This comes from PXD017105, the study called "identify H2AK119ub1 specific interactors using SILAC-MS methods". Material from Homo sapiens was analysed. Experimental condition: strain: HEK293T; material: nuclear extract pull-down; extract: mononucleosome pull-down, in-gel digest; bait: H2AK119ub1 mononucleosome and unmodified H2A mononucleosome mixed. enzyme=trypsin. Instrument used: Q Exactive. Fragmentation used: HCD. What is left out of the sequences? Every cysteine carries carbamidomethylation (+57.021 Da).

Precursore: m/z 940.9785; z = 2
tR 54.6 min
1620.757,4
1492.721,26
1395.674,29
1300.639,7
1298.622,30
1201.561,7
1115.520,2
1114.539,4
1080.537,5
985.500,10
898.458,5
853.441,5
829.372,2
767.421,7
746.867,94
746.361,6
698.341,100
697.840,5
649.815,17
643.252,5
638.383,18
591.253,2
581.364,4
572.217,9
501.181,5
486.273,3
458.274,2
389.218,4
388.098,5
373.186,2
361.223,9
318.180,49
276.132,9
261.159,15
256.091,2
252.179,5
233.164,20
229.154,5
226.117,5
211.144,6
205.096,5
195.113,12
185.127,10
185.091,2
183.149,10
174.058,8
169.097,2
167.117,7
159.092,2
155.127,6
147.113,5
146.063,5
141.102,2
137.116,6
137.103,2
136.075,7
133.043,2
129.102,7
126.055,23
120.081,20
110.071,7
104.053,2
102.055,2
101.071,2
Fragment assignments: 185.127 y1 +R(+10.01); 581.364 y5; 638.383 y6 +G; 898.458 y8 +ME; 985.500 y9 +S; 1201.561 y11 +SE; 1298.622 y12 +P; 649.815 y12 2+; 1395.674 y13 +P; 698.341 y13 2+; 1492.721 y14 +P; 746.867 y14 2+; 261.159 b2 +IF; 318.180 b3 +G; 389.218 b4 +A; 486.273 b5 +P; 167.117 y1-H2O; 233.164 a2; 361.223 a4; 458.274 a5; 141.102 internal AP-CO; 169.097 internal AP; 185.091 internal PS; 195.113 internal PP; 205.096 internal FG; 226.117 internal GAP; 276.132 internal FGA; 373.186 internal FGAP; 102.055 Imm-E; 104.053 Imm-M; 120.081 Imm-F
Interpretation: IFGAPPPSESMEGPSLVR(+10.01) [99%]
Chemical formula: C77[13C]6H131N17[15N]4O26S
From protein: Activator of basal transcription 1 (ABT1, Q9ULW3)
Location: 253-270
Protein's organism: Homo sapiens
Observed mass: 1879.942 Da
Residues whose order the peaks leave open: I1-F2, S8-E9, M11-E12, P14-V17